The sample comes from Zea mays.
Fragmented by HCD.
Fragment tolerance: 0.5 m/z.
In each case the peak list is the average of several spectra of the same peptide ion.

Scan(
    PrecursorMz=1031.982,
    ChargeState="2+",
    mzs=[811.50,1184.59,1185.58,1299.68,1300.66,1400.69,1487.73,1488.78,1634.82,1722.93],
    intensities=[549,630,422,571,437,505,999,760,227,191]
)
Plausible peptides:
  LVESFSTDNSTADSVSTFR (0.90)
Mods: none; Elemental formula: C87H135N23O35; Calculated monoisotopic mass: 2061.9491 Da; Bond coverage: 6 of 18; Residues the ladder does not order: L1-S4, N9-A12, D13-R19
Interpreted peaks:
y7 811.50
y11 1184.59
y11 13C 1185.58
y12 1299.68
y12 13C 1300.66
y13 1400.69
y14 1487.73
y14 13C 1488.78
y15 1634.82